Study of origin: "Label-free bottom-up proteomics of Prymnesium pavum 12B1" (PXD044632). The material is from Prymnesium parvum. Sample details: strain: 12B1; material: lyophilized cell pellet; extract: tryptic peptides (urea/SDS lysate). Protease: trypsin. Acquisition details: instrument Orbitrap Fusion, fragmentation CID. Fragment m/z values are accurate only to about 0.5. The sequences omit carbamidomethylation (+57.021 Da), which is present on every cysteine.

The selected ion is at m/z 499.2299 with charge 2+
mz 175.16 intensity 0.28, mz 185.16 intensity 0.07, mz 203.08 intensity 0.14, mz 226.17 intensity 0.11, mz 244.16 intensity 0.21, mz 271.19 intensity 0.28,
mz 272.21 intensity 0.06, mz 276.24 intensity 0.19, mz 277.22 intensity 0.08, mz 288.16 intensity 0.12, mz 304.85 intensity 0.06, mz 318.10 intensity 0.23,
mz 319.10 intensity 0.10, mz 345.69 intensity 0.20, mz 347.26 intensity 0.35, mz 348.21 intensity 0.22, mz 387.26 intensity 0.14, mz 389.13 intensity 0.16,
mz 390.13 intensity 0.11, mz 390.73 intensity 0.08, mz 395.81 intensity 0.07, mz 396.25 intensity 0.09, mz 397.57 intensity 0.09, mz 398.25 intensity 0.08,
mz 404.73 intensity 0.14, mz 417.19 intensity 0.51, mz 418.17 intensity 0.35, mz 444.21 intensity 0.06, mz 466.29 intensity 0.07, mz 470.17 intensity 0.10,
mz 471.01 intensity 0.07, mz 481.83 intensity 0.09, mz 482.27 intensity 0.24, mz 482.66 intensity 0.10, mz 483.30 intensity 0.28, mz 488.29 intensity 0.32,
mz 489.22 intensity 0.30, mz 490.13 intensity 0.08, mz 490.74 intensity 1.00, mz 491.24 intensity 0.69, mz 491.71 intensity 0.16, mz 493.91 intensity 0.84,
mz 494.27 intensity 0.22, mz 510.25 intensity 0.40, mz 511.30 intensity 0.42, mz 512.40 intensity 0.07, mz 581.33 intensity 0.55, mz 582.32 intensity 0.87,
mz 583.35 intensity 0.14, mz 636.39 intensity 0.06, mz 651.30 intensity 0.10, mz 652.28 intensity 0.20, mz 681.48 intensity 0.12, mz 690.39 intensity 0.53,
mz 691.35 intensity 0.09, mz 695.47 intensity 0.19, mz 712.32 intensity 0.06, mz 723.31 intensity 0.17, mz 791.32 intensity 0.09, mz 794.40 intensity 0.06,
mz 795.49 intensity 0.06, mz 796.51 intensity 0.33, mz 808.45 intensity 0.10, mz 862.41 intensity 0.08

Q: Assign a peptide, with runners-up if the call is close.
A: {"SDDVAYATR": 0.99}

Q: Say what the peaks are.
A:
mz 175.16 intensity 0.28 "y1+", mz 185.16 intensity 0.07 "b2-H2O+", mz 203.08 intensity 0.14 "b2+", mz 226.17 intensity 0.11 "?", mz 244.16 intensity 0.21 "?", mz 271.19 intensity 0.28 "?",
mz 272.21 intensity 0.06 "?", mz 276.24 intensity 0.19 "y2+", mz 277.22 intensity 0.08 "?", mz 288.16 intensity 0.12 "?", mz 304.85 intensity 0.06 "?", mz 318.10 intensity 0.23 "b3+",
mz 319.10 intensity 0.10 "?", mz 345.69 intensity 0.20 "?", mz 347.26 intensity 0.35 "y3+", mz 348.21 intensity 0.22 "?", mz 387.26 intensity 0.14 "?", mz 389.13 intensity 0.16 "?",
mz 390.13 intensity 0.11 "?", mz 390.73 intensity 0.08 "?", mz 395.81 intensity 0.07 "?", mz 396.25 intensity 0.09 "?", mz 397.57 intensity 0.09 "?", mz 398.25 intensity 0.08 "y7++",
mz 404.73 intensity 0.14 "?", mz 417.19 intensity 0.51 "b4+", mz 418.17 intensity 0.35 "?", mz 444.21 intensity 0.06 "?", mz 466.29 intensity 0.07 "?", mz 470.17 intensity 0.10 "b5-H2O+",
mz 471.01 intensity 0.07 "?", mz 481.83 intensity 0.09 "?", mz 482.27 intensity 0.24 "?", mz 482.66 intensity 0.10 "?", mz 483.30 intensity 0.28 "?", mz 488.29 intensity 0.32 "b5+",
mz 489.22 intensity 0.30 "?", mz 490.13 intensity 0.08 "?", mz 490.74 intensity 1.00 "?", mz 491.24 intensity 0.69 "?", mz 491.71 intensity 0.16 "?", mz 493.91 intensity 0.84 "?",
mz 494.27 intensity 0.22 "?", mz 510.25 intensity 0.40 "y4+", mz 511.30 intensity 0.42 "?", mz 512.40 intensity 0.07 "?", mz 581.33 intensity 0.55 "y5+", mz 582.32 intensity 0.87 "?",
mz 583.35 intensity 0.14 "?", mz 636.39 intensity 0.06 "?", mz 651.30 intensity 0.10 "b6+", mz 652.28 intensity 0.20 "?", mz 681.48 intensity 0.12 "?", mz 690.39 intensity 0.53 "?",
mz 691.35 intensity 0.09 "?", mz 695.47 intensity 0.19 "?", mz 712.32 intensity 0.06 "?", mz 723.31 intensity 0.17 "?", mz 791.32 intensity 0.09 "?", mz 794.40 intensity 0.06 "?",
mz 795.49 intensity 0.06 "y7+", mz 796.51 intensity 0.33 "?", mz 808.45 intensity 0.10 "?", mz 862.41 intensity 0.08 "?"

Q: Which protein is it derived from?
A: Uroporphyrinogen decarboxylase (AB1Y20_009856, A0AB34K2Q5), residues 50 to 58.

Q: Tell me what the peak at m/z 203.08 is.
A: The identity of the m/z 203.08 peak is b2+: the first 2 residues (SD), charge 1+.

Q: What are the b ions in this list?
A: b2, b3, b4, b5 and b6.

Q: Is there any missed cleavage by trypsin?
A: Zero missed sites.